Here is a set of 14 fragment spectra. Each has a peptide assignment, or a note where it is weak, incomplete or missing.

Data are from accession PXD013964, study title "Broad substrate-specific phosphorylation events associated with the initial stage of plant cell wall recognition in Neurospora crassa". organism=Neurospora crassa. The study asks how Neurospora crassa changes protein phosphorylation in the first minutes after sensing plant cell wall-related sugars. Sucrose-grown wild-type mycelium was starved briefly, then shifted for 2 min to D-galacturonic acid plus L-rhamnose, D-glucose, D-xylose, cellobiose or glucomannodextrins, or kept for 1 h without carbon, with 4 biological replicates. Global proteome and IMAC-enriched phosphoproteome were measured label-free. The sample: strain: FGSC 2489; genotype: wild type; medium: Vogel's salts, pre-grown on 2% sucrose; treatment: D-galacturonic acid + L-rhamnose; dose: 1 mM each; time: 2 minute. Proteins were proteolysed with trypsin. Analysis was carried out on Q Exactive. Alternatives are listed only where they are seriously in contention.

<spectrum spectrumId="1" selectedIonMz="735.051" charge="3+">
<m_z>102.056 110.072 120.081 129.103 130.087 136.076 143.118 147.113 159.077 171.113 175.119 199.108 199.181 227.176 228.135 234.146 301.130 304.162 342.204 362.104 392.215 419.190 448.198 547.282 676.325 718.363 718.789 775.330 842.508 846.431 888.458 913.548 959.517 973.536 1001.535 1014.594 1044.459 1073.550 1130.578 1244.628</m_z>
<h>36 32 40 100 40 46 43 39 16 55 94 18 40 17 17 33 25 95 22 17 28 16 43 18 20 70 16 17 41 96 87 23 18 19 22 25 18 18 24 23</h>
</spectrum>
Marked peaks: 175.12 -> y1 +R, 304.16 -> y2 +E, 419.19 -> y3 +D, 547.28 -> y4 +K, 676.33 -> y5 +E, 846.43 -> y7 +GL, 959.52 -> y8 +I, 1073.55 -> y9 +N, 888.46 -> b8, 1001.54 -> b9 +L, 1130.58 -> b10 +E, 1244.63 -> b11 +N, 143.12 -> internal GL-CO, 171.11 -> internal GL, 228.14 -> internal NI, 102.06 -> immonium E, 136.08 -> immonium Y
Matches:
1) RPYTE[Methyl]GLGLENIGLEKDER (prob. 0.50)
2) R[Methyl]PYTEGLGLENIGLEKDER (prob. 0.35)
The peaks do not settle the modification site.
Protein's organism: Neurospora crassa

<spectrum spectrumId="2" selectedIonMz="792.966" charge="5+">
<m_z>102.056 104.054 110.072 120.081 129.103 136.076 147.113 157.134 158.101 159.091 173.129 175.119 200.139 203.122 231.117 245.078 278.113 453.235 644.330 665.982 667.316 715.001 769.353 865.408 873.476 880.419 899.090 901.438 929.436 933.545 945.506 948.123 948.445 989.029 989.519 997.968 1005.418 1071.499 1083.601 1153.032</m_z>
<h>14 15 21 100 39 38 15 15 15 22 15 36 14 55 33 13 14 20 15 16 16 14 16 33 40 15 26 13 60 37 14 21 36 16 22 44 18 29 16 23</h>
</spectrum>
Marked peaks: 175.12 -> y1 +R, 865.41 -> y13++, 929.44 -> y15++ +GA, 997.97 -> y16++ +H, 1071.50 -> y17++ +F, 1153.03 -> y18++ +Y, 899.09 -> y22+++, 231.12 -> b2 +MV, 1005.42 -> b10, 203.12 -> a2, 245.08 -> internal DE, 278.11 -> internal GGY, 102.06 -> immonium E, 104.05 -> immonium M, 110.07 -> immonium H, 120.08 -> immonium F, 136.08 -> immonium Y
Matches:
1) MVLSGEGSDEIFGGYLYFHGAPNKEEFHEEC[Carbamidomethyl]VRR picked at isotope +1 (prob. 0.90)
Modified residues: carbamidomethylation on C31; Explained intensity: 55%; Protein's organism: Neurospora crassa

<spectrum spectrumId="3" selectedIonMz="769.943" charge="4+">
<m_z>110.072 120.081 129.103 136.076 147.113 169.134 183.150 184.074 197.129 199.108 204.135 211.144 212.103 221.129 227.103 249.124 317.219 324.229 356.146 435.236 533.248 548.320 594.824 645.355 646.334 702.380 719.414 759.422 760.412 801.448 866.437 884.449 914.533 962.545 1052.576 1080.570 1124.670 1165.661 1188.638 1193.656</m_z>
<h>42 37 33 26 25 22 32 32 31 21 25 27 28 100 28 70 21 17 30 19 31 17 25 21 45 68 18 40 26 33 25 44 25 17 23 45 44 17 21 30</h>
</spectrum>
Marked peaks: 147.11 -> y1 +K, 645.36 -> y6, 702.38 -> y7 +G, 801.45 -> y8 +V, 914.53 -> y9 +L, 1124.67 -> y11 +PI, 884.45 -> b8, 1080.57 -> b10 +PV, 1193.66 -> b11 +I, 129.10 -> y1-H2O, 866.44 -> b8-H2O, 1052.58 -> a10, 1165.66 -> a11, 324.23 -> internal IIP, 435.24 -> internal PSHI, 533.25 -> internal PNPSH, 548.32 -> internal PSHII, 646.33 -> internal PNPSHI, 110.07 -> immonium H
Matches:
1) EALADRDIPVIPNPSHIIPILVGNAELAK picked at isotope +1 (prob. 0.85)
2) EALADRDIPVIPN[Deamidated]PSHIIPILVGNAELAK (prob. 0.05)
The extra dalton could be deamidation or an isotope peak.
Modified residues: none; Explained intensity: 47%; Protein's organism: Neurospora crassa

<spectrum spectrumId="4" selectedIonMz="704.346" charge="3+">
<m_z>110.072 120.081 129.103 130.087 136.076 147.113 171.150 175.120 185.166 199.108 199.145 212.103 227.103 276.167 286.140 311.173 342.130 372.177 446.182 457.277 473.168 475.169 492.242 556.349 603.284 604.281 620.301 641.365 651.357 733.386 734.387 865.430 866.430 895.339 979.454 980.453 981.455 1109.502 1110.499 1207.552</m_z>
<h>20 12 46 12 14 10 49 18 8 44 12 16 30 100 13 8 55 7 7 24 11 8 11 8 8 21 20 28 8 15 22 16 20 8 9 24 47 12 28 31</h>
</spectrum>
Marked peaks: 147.11 -> y1 +K, 457.28 -> y4 +PNV, 556.35 -> y5 +V, 129.10 -> y1-H2O, 130.09 -> y1-NH3, 110.07 -> immonium H
Matches:
1) KLE[Methyl]DLC[Carbamidomethyl]PSTHNMDVPNVK (prob. 0.20)
2) KLEDLC[Carbamidomethyl]PSTHNMD[Methyl]VPNVK (prob. 0.10)
3) KLED[Methyl]LC[Carbamidomethyl]PSTHNMDVPNVK (prob. 0.10)
The peaks do not settle the modification site.

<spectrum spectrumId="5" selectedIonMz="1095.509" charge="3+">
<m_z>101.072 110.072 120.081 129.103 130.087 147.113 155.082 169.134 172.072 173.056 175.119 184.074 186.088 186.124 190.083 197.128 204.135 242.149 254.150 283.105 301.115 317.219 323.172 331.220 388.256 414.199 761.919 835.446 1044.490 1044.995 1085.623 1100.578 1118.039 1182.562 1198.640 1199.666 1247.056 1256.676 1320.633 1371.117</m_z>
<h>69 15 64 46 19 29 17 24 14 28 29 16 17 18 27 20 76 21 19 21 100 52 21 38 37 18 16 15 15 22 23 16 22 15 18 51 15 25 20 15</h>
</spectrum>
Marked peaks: 175.12 -> y1 +R, 331.22 -> y2 +R, 1044.49 -> y19++, 1118.04 -> y20++ +F, 1182.56 -> y21++ +E, 1247.06 -> y22++ +E, 1320.63 -> y23++ +F, 1371.12 -> y24++ +T, 173.06 -> b2 +DG, 301.12 -> b3 +Q, 414.20 -> b4 +L, 283.11 -> b3-H2O, 101.07 -> immonium Q, 120.08 -> immonium F, 1045.00 -> y19++ M+1
Matches:
1) DGQLQTFEEFGGTVLANAC[Carbamidomethyl]GPC[Carbamidomethyl]IGQWDRR picked at isotope +2 (prob. 0.85)
Modified residues: carbamidomethylation on C19 and carbamidomethylation on C22; Explained intensity: 43%; Protein's organism: Neurospora crassa

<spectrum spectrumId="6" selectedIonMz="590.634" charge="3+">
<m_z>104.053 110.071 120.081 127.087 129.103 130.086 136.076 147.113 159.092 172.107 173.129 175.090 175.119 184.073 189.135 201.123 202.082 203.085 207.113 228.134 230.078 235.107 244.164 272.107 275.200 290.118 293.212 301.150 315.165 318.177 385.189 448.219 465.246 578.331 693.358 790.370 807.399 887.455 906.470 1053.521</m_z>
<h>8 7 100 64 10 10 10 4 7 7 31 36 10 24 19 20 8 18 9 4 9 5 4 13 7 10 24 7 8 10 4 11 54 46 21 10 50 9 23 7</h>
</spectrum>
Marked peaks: 175.12 -> y1 +R, 318.18 -> y2 +E[Methyl], 465.25 -> y3 +F, 578.33 -> y4 +I, 693.36 -> y5 +D, 807.40 -> y6 +N, 906.47 -> y7 +V, 203.09 -> b2 +AM, 290.12 -> b3 +S, 301.15 -> y2-NH3, 448.22 -> y3-NH3, 790.37 -> y6-NH3, 272.11 -> b3-H2O, 385.19 -> b4-H2O, 175.09 -> a2, 173.13 -> internal SI-CO, 184.07 -> internal NS-H2O, 201.12 -> internal SI, 202.08 -> internal NS, 207.11 -> internal SF-CO, 228.13 -> internal LN, 230.08 -> internal ND, 235.11 -> internal SF, 315.17 -> internal LNS, 104.05 -> immonium M, 120.08 -> immonium F
Matches:
1) AMSILNSFVNDIFE[Methyl]R (prob. 0.55)
2) AMSILNSFVNDIFER[Methyl] (prob. 0.35)
The peaks do not settle the modification site.
Protein's organism: Neurospora crassa

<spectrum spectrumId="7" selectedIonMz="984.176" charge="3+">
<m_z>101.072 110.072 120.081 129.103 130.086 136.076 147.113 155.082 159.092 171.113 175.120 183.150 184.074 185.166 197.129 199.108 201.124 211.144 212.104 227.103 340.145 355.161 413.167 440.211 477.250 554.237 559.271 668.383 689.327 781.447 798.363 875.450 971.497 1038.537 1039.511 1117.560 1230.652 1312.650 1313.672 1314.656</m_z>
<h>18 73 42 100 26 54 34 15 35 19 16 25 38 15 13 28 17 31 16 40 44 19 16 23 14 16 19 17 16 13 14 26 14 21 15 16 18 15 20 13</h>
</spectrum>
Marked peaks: 147.11 -> y1 +K, 875.45 -> y8, 1117.56 -> y10 +EI, 1230.65 -> y11 +I, 1038.54 -> b18++, 129.10 -> y1-H2O, 130.09 -> y1-NH3, 971.50 -> y9-NH3, 101.07 -> immonium Q, 110.07 -> immonium H
Matches:
1) EC[Carbamidomethyl]GIIHTDLKPEN[Deamidated]VLIEIGDVEQTVK (prob. 0.55)
2) EC[Carbamidomethyl]GIIHTDLKPENVLIEIGDVEQTVK picked at isotope +1 (prob. 0.05)
The extra dalton could be deamidation or an isotope peak.

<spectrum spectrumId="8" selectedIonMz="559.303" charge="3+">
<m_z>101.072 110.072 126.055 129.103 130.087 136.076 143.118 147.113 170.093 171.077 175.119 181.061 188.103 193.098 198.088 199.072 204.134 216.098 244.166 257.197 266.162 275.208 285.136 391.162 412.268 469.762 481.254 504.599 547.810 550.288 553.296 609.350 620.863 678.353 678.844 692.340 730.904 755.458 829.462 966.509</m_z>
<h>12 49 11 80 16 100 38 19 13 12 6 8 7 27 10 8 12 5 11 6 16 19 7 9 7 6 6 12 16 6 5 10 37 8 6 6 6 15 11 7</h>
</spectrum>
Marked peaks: 147.11 -> y1 +K, 275.21 -> y2 +K, 412.27 -> y3 +H, 755.46 -> y6 +PVF, 620.86 -> y11++, 730.90 -> y13++ +GY, 216.10 -> b2 +QS, 129.10 -> y1-H2O, 130.09 -> y1-NH3, 257.20 -> y2-H2O, 198.09 -> b2-H2O, 199.07 -> b2-NH3, 692.34 -> b13-H2O++, 101.07 -> a1, 188.10 -> a2, 553.30 -> p-H2O+++, 244.17 -> internal TK[Methyl], 266.16 -> internal HK, 285.14 -> internal FH, 481.25 -> internal PVFH, 609.35 -> internal PVFHK, 110.07 -> immonium H, 136.08 -> immonium Y
Matches:
1) QSGYGGQTK[Methyl]PVFHKK (prob. 0.35)

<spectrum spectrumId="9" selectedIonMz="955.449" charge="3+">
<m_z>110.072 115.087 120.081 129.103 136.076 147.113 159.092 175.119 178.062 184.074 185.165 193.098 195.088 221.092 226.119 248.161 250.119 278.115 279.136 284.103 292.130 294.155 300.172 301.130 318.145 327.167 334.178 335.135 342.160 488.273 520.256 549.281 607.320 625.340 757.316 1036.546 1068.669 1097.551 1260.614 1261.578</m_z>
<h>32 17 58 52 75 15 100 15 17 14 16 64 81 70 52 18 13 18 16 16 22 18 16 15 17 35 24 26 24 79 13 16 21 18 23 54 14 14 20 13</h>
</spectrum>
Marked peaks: 147.11 -> y1 +K, 248.16 -> y2 +T, 488.27 -> y4 +PE[Methyl], 1036.55 -> y9, 221.09 -> b2 +GY, 334.18 -> b3 +L, 520.26 -> b4 +W, 129.10 -> y1-H2O, 607.32 -> y5-H2O, 193.10 -> a2, 226.12 -> internal PQ, 250.12 -> internal NY-CO, 278.12 -> internal NY, 292.13 -> internal YGA, 300.17 -> internal LW, 301.13 -> internal WN, 327.17 -> internal PQT, 335.14 -> internal NYG, 549.28 -> internal PNSIH, 757.32 -> internal PQTWED, 110.07 -> immonium H, 120.08 -> immonium F, 136.08 -> immonium Y, 159.09 -> immonium W
Matches:
1) GYLWNYGAFPQTWEDPNSIHPE[Methyl]TK (prob. 0.40)

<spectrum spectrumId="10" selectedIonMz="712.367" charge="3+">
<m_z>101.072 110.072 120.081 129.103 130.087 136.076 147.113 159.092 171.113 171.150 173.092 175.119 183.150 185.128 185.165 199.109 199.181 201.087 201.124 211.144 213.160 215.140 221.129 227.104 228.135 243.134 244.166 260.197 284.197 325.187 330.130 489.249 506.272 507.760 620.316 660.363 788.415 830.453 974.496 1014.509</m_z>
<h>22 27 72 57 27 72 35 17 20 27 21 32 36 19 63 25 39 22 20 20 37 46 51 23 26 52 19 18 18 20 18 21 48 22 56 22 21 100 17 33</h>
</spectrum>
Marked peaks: 175.12 -> y1 +R, 506.27 -> y4 +PYA, 620.32 -> y5 +N, 830.45 -> y7 +PI, 213.16 -> b2 +VL, 284.20 -> b3 +A, 489.25 -> y4-NH3, 185.17 -> a2, 325.19 -> internal PIN, 330.13 -> internal AEE, 136.08 -> immonium Y
Matches:
1) VLAEEYLDINGSPINPYAR picked at isotope +1 (prob. 0.80)
2) VLAEEYLDIN[Deamidated]GSPINPYAR (prob. 0.10)
The extra dalton could be deamidation or an isotope peak.
Protein's organism: Neurospora crassa

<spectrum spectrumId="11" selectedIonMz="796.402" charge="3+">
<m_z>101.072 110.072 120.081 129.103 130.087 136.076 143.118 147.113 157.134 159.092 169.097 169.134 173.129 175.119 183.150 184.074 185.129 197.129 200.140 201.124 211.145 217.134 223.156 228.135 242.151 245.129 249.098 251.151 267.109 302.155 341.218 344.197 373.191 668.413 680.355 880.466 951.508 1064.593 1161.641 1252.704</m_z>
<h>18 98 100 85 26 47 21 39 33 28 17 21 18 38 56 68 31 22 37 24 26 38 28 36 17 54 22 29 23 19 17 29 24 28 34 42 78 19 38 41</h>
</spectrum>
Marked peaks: 175.12 -> y1 +R, 680.36 -> y5, 880.47 -> y7 +SI, 951.51 -> y8 +A, 1064.59 -> y9 +I, 1161.64 -> y10 +P, 267.11 -> b2 +EH, 249.10 -> b2-H2O, 101.07 -> immonium Q, 110.07 -> immonium H, 120.08 -> immonium F, 159.09 -> immonium W
Matches:
1) EHQKGNQTSTNPIASIFAWTR picked at isotope +1 (prob. 0.80)

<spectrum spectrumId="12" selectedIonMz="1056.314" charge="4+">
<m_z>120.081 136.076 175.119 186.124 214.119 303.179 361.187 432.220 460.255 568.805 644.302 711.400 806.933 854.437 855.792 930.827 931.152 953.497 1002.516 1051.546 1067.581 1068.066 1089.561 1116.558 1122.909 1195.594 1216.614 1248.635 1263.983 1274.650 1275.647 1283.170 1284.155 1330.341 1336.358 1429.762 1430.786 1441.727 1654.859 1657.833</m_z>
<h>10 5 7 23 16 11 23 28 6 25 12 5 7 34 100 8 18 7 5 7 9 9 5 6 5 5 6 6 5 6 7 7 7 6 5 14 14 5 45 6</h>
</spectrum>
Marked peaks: 175.12 -> y1 +R, 303.18 -> y3 +AG, 432.22 -> y4 +E, 644.30 -> y6 +PD, 854.44 -> y8 +PL, 953.50 -> y9 +V, 1116.56 -> y10 +Y, 1429.76 -> y13 +SLI, 1283.17 -> y23++, 855.79 -> y23+++, 214.12 -> b2 +NV, 361.19 -> b3 +F, 460.26 -> b4 +V, 1654.86 -> b15, 930.83 -> b25+++, 1089.56 -> b29+++, 1274.65 -> y23-NH3++, 186.12 -> a2, 120.08 -> immonium F, 136.08 -> immonium Y
Matches:
1) NVFVIGATNRPEQLDPALC[Carbamidomethyl]RPGRLDSLIYVPLPDEAGR picked at isotope +3 (prob. 0.85)
Modified residues: carbamidomethylation on C19; Explained intensity: 70%; Protein's organism: Neurospora crassa

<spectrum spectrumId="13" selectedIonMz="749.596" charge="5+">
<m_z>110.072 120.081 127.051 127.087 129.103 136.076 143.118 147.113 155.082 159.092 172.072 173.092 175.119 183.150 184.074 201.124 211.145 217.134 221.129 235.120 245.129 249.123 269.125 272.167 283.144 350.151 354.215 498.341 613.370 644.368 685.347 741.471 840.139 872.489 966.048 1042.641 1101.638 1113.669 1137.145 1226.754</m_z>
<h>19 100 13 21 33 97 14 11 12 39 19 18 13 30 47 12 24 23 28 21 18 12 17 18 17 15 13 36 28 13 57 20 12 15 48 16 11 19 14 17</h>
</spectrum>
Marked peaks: 175.12 -> y1 +R, 272.17 -> y2 +P, 498.34 -> y4 +II, 613.37 -> y5 +D, 741.47 -> y6 +K, 1042.64 -> y9 +STI, 1113.67 -> y10 +A, 1226.75 -> y11 +L, 966.05 -> y17++, 644.37 -> y17+++, 1101.64 -> y20++ +TGL, 1137.15 -> y21++ +A, 172.07 -> b2 +GN, 269.13 -> b3 +P, 127.09 -> internal GP-CO, 155.08 -> internal GP, 173.09 -> internal AT, 183.15 -> internal PL-CO, 211.15 -> internal PL, 217.13 -> internal PF-CO, 221.13 -> internal TF-CO, 235.12 -> internal PH, 245.13 -> internal PF, 249.12 -> internal TF, 110.07 -> immonium H, 120.08 -> immonium F, 136.08 -> immonium Y
Matches:
1) GNPLYTFYDGPPFATGLPHYGHLLASTIKDIIPR picked at isotope +2 (prob. 0.90)
Modified residues: none; Explained intensity: 71%; Protein's organism: Neurospora crassa

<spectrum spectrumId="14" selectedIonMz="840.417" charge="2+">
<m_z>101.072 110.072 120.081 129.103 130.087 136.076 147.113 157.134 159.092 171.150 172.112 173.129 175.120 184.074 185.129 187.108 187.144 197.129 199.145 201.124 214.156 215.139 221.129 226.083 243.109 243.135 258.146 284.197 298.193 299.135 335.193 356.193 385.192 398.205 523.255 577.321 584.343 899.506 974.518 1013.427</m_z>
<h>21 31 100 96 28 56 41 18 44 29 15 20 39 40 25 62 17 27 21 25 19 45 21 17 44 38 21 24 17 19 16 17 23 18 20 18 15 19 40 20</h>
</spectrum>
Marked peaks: 147.11 -> y1 +K, 335.19 -> y3 +TS, 523.26 -> y5 +GM, 1013.43 -> y9, 199.15 -> b2 +VV, 129.10 -> y1-H2O, 130.09 -> y1-NH3, 171.15 -> a2, 101.07 -> immonium Q
Matches:
1) VVNQLLTE[Methyl]MDGMTSK (prob. 0.25)
2) VVNQLLTEMD[Methyl]GMTSK (prob. 0.10)
The peaks do not settle the modification site.